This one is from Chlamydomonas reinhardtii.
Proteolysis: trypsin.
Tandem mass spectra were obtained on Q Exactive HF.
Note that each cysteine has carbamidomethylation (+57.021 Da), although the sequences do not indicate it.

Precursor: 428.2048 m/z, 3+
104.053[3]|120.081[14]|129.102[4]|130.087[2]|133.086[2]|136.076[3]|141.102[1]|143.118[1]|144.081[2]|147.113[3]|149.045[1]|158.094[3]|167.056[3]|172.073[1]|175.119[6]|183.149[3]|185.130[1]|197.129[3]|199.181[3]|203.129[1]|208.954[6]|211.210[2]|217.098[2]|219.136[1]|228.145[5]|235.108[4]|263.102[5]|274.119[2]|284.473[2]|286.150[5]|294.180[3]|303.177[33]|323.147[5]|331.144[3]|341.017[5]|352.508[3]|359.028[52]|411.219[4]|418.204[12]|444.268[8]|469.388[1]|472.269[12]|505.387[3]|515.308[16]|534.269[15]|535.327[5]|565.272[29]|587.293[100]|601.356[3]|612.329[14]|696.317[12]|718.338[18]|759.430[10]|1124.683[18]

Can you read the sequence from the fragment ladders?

From precursor m/z 428.2048 and charge 3+, the neutral mass comes to 1281.593 Da.

With water plus a proton (19.018) as the starting point, the y ladder from the C-terminus reads:
y1 175.119: +156.101 = R
y2 303.177: +128.058 = Q
y3 418.204: +115.027 = D
y4 565.272: +147.068 = F
y5 696.317: +131.045 = M
MH+ minus the last y ion: 586.28 = a gap (residues unknown)

b ions, from the N-terminus, starting at a proton (1.007):
b2 228.145: +227.138 = a gap (could be A + R, or L/I + N, or Q + V, in either order)
b4 472.269: +244.124 = a gap (could be F + P, or L/I + M, in either order)
b5 587.293: +115.024 = D
b6 718.338: +131.045 = M

Together the steps give [227.138][244.124]DMFDQR, with each open stretch written as its mass.

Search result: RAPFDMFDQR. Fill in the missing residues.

RA weighs 227.138, for the gap of 227.138.
PF weighs 244.121, for the gap of 244.124.
Its calculated mass is 1281.592 Da, and the precursor gives 1281.593.

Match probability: 99%
Peak identities: [(175.119, "y1"), (303.177, "y2"), (418.204, "y3"), (565.272, "y4"), (696.317, "y5"), (228.145, "b2"), (472.269, "b4"), (587.293, "b5"), (718.338, "b6"), (158.094, "y1-NH3"), (286.150, "y2-NH3"), (444.268, "a4"), (235.108, "int FD-CO"), (263.102, "int FD"), (104.053, "imm M"), (120.081, "imm F")]